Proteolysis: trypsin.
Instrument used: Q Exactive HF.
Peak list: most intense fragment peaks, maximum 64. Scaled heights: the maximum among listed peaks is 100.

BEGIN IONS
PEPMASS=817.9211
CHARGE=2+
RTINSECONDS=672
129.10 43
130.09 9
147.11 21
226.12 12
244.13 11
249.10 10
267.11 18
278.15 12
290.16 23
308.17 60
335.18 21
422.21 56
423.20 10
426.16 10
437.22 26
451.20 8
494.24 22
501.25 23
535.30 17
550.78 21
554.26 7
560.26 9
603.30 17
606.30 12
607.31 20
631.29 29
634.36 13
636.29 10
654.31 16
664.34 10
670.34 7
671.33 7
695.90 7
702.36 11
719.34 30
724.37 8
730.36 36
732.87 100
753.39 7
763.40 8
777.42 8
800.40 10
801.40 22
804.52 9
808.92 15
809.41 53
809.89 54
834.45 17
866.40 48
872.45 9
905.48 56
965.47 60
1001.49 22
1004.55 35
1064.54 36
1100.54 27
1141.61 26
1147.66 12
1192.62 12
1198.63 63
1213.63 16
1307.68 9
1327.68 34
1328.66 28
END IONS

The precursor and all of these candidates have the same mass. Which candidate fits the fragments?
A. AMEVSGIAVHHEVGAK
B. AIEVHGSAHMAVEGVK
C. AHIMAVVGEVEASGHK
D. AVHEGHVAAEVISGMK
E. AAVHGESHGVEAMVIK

D (AVHEGHVAAEVISGMK).

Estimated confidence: 0.98
Interpreted peaks: y1 (147.11), y2 (278.15), y3 (335.18), y4 (422.21), y5 (535.30), y6 (634.36), y7 (763.40), y8 (834.45), y9 (905.48), y10 (1004.55), y11 (1141.61), y12 (1198.63), y13 (1327.68), y13²⁺ (664.34), y14²⁺ (732.87), b3 (308.17), b4 (437.22), b5 (494.24), b6 (631.29), b7 (730.36), b8 (801.40), b9 (872.45), b10 (1001.49), b10²⁺ (501.25), b11 (1100.54), b11²⁺ (550.78), b12 (1213.63), y1-H2O (129.10), y1-NH3 (130.09), b3-H2O (290.16), b14-H2O²⁺ (670.34), a6 (603.30), precursor-H2O²⁺ (808.92), precursor-NH3²⁺ (809.41), int. HE-H2O (249.10), int. HE (267.11)